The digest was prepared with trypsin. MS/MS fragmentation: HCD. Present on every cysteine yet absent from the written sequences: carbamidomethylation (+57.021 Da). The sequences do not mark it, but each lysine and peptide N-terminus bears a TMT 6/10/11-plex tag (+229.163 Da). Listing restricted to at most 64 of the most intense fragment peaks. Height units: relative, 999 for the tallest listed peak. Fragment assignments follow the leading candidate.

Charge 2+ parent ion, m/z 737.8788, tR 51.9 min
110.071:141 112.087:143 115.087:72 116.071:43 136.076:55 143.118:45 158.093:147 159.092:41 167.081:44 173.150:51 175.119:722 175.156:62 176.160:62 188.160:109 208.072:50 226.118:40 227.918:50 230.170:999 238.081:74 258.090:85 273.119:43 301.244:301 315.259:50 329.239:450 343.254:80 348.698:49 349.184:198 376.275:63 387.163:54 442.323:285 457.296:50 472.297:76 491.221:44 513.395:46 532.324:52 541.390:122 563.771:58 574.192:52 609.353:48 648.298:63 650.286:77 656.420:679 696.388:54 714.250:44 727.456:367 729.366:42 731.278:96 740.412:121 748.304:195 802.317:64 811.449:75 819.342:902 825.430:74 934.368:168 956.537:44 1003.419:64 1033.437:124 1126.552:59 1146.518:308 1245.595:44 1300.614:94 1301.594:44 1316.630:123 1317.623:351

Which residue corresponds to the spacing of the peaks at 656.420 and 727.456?
Peak-to-peak difference 71.036; matches alanine (A), residue mass 71.037.

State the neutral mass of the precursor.
Mass (neutral) 1473.743 Da, computed as (m/z − 1.00728) × 2.

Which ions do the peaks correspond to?
230.17 = intact tag, 819.34 = y7, 175.12 = y1, 656.42 = b4, 329.24 = b1, 727.46 = b5, 1146.52 = y10, 301.24 = a1, 442.32 = b2, 748.30 = y6, 934.37 = y8, 158.09 = y1-NH3, 112.09 = immonium R-NH3, 1033.44 = y9, 541.39 = b3, 731.28 = y6-NH3, 258.09 = int. PC, 802.32 = y7-NH3, 387.16 = y3-NH3, 574.19 = int. PCSND, 513.40 = a3, 491.22 = y4, 273.12 = y2-NH3, 729.37 = precursor-NH3^2+

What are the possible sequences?
VLVDAPCSNDR [99%]

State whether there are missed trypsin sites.
It has none.

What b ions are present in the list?
b1, b2, b3, b4 and b5.

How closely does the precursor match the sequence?
m/z (calc) = 737.8797; error = -1.2 ppm.